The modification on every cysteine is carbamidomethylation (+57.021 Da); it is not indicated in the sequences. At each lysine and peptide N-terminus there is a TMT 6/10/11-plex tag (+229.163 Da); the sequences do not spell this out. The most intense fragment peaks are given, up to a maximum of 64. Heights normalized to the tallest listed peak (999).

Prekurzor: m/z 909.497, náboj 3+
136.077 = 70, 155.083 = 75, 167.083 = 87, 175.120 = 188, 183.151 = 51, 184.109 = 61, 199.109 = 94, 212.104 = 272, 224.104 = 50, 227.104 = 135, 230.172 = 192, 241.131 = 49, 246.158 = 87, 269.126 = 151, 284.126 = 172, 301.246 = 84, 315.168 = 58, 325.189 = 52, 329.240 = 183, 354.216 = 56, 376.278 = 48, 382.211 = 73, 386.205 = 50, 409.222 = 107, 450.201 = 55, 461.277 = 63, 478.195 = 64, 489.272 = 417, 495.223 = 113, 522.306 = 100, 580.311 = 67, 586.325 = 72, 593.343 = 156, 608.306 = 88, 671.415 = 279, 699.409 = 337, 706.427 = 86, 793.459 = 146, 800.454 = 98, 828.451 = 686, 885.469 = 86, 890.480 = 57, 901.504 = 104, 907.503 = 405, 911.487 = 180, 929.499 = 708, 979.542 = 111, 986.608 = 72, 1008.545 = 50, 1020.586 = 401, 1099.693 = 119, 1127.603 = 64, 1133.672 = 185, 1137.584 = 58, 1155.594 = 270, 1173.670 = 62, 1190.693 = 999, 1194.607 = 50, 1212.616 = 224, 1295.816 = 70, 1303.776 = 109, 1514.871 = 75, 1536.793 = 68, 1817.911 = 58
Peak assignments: 136.077 = Imm-Y, 155.083 = internal GP, 175.120 = y1, 184.109 = internal PN-CO, 199.109 = internal TP, 212.104 = internal PN, 227.104 = internal PE, 230.172 = cleaved tag, 246.158 = y2, 269.126 = internal GPN, 284.126 = internal PEG, 301.246 = a1, 315.168 = internal INS, 325.189 = internal PNI, 329.240 = b1, 382.211 = internal GPNI, 386.205 = internal NSLA, 409.222 = y3, 461.277 = a2, 489.272 = b2, 495.223 = internal PEGPN, 522.306 = y4, 586.325 = b3, 593.343 = y5, 608.306 = internal PEGPNI, 671.415 = a4, 699.409 = b4, 706.427 = y6, 793.459 = y7, 800.454 = a5, 828.451 = b5, 890.480 = y8-NH3, 901.504 = a6, 907.503 = y8, 911.487 = b6-H2O, 929.499 = b6, 1008.545 = b7-H2O, 1020.586 = y9, 1127.603 = a8, 1133.672 = y10, 1137.584 = b8-H2O, 1155.594 = b8, 1173.670 = y11-NH3, 1190.693 = y11, 1194.607 = b9-H2O, 1212.616 = b9, 1303.776 = y12, 1514.871 = y14, 1536.793 = b12
Putative IDs: {"VCPIETPEGPNIGLINSLALYAR": "very high"}
Modified residues: only the fixed ones | Elemental formula: C119[13C]4H201N30[15N]O36S | Explained intensity: 89% | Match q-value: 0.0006 | Protein: DNA-directed RNA polymerase subunit beta (rpoB, Q0K606) | Protein's organism: Cupriavidus necator | Neutral mass: 2725.469 Da

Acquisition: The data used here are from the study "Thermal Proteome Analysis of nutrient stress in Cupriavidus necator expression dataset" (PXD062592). Source species: Cupriavidus necator H16. Conditions of this sample: strain: H16; material: cells. Proteolysis was carried out with trypsin. The mass spectrometer was Q Exactive. Fragments with a clear isotope pattern were recalculated as singly charged ions.